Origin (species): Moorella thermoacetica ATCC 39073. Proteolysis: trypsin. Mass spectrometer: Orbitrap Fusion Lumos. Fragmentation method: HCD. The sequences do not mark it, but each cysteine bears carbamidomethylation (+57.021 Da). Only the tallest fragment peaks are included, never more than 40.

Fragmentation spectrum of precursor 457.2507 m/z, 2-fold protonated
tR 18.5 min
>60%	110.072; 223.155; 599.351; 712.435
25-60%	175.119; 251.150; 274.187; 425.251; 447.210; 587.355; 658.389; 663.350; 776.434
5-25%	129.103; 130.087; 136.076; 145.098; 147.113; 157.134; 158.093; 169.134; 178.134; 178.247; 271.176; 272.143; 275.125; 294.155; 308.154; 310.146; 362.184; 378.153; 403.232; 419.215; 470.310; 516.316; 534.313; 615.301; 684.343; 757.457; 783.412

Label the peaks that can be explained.
y1+ at 175.119, y4+ at 534.313, y5+ at 663.350, y6+ at 776.434, b2+ at 251.150, y1-NH3+ at 158.093, y2-NH3+ at 271.176, y4-CH4SO+ at 470.310, y5-CH4SO+ at 599.351, y6-CH4SO+ at 712.435, b3-H2O+ at 362.184, a2+ at 223.155, prec-CH4SO++ at 425.251, H immonium at 110.072

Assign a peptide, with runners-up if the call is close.
HIEVM(ox)IR
Assignment confidence: 0.99
Other possibilities: none found
Probably mixed in: TAHHPAVAALEVR (3+), giving y2+ at 274.187, y3+ at 403.232, b4+ at 447.210, y4+ at 516.316, y5+ at 587.355, b6+ at 615.301, y6+ at 658.389, y7+ at 757.457